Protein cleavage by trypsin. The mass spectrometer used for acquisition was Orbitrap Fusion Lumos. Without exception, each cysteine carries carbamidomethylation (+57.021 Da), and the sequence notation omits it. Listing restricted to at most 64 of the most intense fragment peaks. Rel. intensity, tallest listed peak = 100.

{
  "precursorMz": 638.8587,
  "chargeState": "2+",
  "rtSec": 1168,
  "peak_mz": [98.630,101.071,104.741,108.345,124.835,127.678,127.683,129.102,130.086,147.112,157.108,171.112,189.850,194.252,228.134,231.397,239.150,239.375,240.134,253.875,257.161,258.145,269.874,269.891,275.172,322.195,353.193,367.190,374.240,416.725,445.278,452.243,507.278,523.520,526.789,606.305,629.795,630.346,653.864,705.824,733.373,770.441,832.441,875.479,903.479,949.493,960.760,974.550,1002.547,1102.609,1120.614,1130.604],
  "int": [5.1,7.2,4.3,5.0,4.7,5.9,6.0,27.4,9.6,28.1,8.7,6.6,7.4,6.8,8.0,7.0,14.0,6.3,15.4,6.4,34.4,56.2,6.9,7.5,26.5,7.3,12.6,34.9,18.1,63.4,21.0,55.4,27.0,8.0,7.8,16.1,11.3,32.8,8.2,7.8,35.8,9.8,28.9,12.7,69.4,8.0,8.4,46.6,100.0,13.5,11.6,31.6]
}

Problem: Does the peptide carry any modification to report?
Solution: No modification to report.

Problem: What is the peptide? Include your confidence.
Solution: RHVNPEVAVQK - confident, 99%

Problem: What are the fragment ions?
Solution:
147.112  y1
275.172  y2
374.240  y3
445.278  y4
770.441  y7
1120.614  y10
507.278  b4
733.373  b6
367.190  b6 2+
832.441  b7
416.725  b7 2+
903.479  b8
452.243  b8 2+
1002.547  b9
1130.604  b10
129.102  y1-H2O
130.086  y1-NH3
257.161  y2-H2O
258.145  y2-NH3
1102.609  y10-H2O
875.479  a8
974.550  a9
630.346  parent-NH3 2+
171.112  internal VA
228.134  internal VQ
101.071  imm Q

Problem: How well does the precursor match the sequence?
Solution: Theoretical m/z = 638.8597, thus error = -1.5 ppm.

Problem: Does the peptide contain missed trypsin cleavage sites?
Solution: The number of missed sites is 1: after R1.